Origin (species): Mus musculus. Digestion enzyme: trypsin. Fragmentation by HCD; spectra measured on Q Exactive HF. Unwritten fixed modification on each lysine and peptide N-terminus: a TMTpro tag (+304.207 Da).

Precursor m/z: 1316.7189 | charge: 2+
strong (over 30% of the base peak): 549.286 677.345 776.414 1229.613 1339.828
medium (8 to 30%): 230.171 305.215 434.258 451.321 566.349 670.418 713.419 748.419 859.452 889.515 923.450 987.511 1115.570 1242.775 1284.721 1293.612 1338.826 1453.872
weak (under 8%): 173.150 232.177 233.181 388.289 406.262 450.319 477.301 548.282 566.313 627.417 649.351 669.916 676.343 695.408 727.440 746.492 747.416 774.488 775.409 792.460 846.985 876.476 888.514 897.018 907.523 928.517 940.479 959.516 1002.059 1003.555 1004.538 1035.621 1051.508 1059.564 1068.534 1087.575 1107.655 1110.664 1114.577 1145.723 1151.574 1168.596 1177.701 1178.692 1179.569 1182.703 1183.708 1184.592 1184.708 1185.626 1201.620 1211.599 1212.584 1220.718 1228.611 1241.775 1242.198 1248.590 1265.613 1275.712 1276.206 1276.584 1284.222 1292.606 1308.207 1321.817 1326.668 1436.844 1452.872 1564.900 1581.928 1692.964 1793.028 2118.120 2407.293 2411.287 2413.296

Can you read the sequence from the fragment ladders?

The 2+ precursor at m/z 1316.7189 corresponds to a neutral mass of 2631.423 Da.

y ladder, read from the C-terminal end, beginning with water plus a proton (19.018):
y1 451.321: +432.303 = K(+304.21)
y2 566.349: +115.028 = D
y3 713.419: +147.070 = F
y4 1145.723: +432.304 = K(+304.21)
y5 1242.775: +97.052 = P
y6 1339.828: +97.053 = P
y7 1453.872: +114.044 = N
y8 1581.928: +128.056 = Q
The whole peptide (MH+) lies 1050.50 above the last y ion, matching a gap (residues unknown)

b ladder, read from the N-terminal end, beginning with a proton (1.007):
b1 434.258: +433.251 = E with the terminal +304.21
b2 549.286: +115.028 = D
b3 677.345: +128.059 = Q
b4 776.414: +99.069 = V
b5 923.450: +147.036 = M(+15.99)
b6 1051.508: +128.058 = Q
b7 1179.569: +128.061 = Q
b8 1293.612: +114.043 = N

Matched peptide: EDQVM(+15.99)QQNPPKFDK. Calculated mass: 2631.415 Da.

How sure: confident
Identified fragments: 1339.828 (y6+) | 549.286 (b2+) | 776.414 (b4+) | 677.345 (b3+) | 1229.613 (b8-CH4SO+) | 451.321 (y1+) | 748.419 (a4+) | 1242.775 (y5+) | 889.515 (internal PPKFD) | 1284.721 (prec-CH4SO++) | 1293.612 (b8+) | 434.258 (b1+) | 859.452 (b5-CH4SO+) | 987.511 (b6-CH4SO+) | 713.419 (y3+) | 1115.570 (b7-CH4SO+) | 1453.872 (y7+) | 923.450 (b5+) | 305.215 (tag ion) | 566.349 (y2+) | 1179.569 (b7+) | 1145.723 (y4+) | 649.351 (a3+) | 1321.817 (y6-H2O+) | 627.417 (internal PPK) | 1051.508 (b6+) | 774.488 (internal PPKF) | 1793.028 (y10-CH4SO+) | 1265.613 (a8+) | 406.262 (a1+) | 1276.584 (b8-NH3+) | 2118.120 (b13-CH4SO+) | 1564.900 (y8-NH3+) | 792.460 (internal PKFD) | 1308.207 (prec-NH3++) | 1692.964 (y9-NH3+) | 1326.668 (b9-CH4SO+) | 846.985 (y9-NH3++) | 1151.574 (a7+) | 727.440 (y7++) | 1581.928 (y8+) | 695.408 (y3-H2O+) | 1436.844 (y7-NH3+)